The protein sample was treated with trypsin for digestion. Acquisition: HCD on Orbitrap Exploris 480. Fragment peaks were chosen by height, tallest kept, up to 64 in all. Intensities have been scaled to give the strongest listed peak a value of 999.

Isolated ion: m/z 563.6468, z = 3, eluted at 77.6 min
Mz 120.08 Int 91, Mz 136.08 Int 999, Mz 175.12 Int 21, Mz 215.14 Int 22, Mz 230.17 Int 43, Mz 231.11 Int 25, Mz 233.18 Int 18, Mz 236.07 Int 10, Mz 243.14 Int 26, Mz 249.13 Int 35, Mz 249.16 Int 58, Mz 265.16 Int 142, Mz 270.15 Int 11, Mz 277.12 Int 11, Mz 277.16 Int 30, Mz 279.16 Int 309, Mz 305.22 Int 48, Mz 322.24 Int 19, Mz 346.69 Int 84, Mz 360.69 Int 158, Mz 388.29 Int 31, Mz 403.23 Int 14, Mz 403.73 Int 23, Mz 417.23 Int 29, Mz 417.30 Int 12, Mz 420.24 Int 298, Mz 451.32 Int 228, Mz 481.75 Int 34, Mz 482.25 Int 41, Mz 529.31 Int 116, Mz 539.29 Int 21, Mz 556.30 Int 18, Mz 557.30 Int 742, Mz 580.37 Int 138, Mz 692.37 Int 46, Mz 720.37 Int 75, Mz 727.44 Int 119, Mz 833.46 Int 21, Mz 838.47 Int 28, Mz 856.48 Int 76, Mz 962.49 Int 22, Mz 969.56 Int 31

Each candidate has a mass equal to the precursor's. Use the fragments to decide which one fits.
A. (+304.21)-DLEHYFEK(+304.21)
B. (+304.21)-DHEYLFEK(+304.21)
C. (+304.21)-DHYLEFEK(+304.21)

Answer: C
For the b and y ions, the match counts are 6 for A, 8 for B and 14 for C.

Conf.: high, 99%
Marked peaks: 136.08: Imm-Y, 557.30: b2, 279.16: b2^2, 420.24: b1, 451.32: y1, 360.69: b3^2, 580.37: y2, 727.44: y3, 529.31: a2, 120.08: Imm-F, 856.48: y4, 720.37: b3, 249.16: int YL-28, 305.22: whole tag, 692.37: a3, 482.25: b5^2 M+1, 249.13: int EF-28, 481.75: b5^2, 969.56: y5, 277.16: int YL, 417.23: b4^2, 838.47: y4-18, 243.14: int LE, 215.14: int LE-28, 962.49: b5, 833.46: b4, 539.29: b2-18, 270.15: b2-18^2, 277.12: int EF